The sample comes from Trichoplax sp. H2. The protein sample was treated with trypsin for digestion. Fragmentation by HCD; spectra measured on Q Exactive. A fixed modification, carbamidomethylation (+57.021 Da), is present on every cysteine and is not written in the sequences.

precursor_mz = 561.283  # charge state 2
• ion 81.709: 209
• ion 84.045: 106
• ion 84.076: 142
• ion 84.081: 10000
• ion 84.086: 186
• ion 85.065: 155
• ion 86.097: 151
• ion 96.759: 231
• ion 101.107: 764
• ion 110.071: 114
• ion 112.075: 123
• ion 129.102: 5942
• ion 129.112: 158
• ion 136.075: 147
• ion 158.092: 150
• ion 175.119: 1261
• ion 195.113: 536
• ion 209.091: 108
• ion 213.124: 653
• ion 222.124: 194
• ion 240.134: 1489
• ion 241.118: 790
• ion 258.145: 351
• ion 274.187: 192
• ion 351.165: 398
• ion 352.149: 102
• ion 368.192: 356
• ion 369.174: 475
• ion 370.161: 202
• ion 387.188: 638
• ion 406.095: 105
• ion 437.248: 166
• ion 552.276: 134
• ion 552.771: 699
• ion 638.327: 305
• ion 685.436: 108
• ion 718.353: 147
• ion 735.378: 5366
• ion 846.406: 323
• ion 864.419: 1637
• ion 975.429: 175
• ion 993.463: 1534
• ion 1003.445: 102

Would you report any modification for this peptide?
No, nothing to report.

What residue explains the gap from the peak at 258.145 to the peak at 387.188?
The interval measures 129.043 and matches glutamate (E), residue mass 129.043.

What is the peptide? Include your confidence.
KEEPSNYVR - 99%

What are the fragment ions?
imm E-H2O at 84.05, imm K-NH3 at 84.08, a1 at 101.11, imm R at 129.11, imm Y at 136.08, y1-NH3 at 158.09, y1 at 175.12, b2-H2O at 240.13, b2-NH3 at 241.12, b2 at 258.15, y2 at 274.19, y6²⁺ at 368.19, b3-H2O at 369.17, b3-NH3 at 370.16, b3 at 387.19, y3 at 437.25, p-H2O²⁺ at 552.28, p-NH3²⁺ at 552.77, y5 at 638.33, y6-NH3 at 718.35, y6 at 735.38, y7-H2O at 846.41, y7 at 864.42, y8 at 993.46

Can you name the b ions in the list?
b2 and b3.